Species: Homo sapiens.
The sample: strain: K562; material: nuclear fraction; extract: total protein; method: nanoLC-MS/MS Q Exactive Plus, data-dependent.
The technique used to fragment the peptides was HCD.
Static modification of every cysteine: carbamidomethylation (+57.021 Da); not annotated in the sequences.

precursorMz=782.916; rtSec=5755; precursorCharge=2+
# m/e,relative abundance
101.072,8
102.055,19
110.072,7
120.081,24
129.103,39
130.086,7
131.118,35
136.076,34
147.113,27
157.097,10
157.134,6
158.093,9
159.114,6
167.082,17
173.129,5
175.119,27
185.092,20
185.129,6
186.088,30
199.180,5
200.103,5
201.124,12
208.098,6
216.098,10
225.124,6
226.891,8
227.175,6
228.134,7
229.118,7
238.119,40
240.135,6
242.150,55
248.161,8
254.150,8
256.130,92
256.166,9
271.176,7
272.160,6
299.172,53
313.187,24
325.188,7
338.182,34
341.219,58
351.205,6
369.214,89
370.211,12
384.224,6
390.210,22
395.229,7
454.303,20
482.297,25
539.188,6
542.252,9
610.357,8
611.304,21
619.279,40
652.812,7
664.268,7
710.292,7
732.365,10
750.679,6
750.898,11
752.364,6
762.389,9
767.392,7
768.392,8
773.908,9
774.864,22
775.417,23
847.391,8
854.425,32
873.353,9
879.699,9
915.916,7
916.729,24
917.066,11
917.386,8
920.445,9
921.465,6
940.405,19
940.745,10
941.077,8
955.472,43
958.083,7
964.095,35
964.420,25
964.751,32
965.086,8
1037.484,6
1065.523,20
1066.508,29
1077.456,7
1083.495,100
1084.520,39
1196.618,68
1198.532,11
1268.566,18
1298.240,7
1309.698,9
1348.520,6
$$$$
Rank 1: PSAILQTSGVSEFTK
Probability correct: 99%
Also possible: none
Backbone bonds with an ion: 11 of 14; Protein: Cell division cycle 5-like protein (CDC5L, Q99459); Location: 276-290; Taxon: Homo sapiens
Fragment ions: imm(Q) = 101.072; imm(E) = 102.055; imm(F) = 120.081; y1-H2O = 129.103; y1-NH3 = 130.086; y1 = 147.113; a2 = 157.097; b2-H2O = 167.082; b2 = 185.092; a3 = 228.134; b3-H2O = 238.119; y2 = 248.161; internal SAI-H2O = 254.150; b3 = 256.130; internal SAI = 272.160; a4 = 341.219; b4-H2O = 351.205; b4 = 369.214; y3 = 395.229; a5 = 454.303; b5 = 482.297; b6 = 610.357; y5 = 611.304; y7 = 767.392; precursor-H2O²⁺ = 773.908; y8 = 854.425; y9 = 955.472; y10-H2O = 1065.523; y10-NH3 = 1066.508; y11 = 1196.618; y12 = 1309.698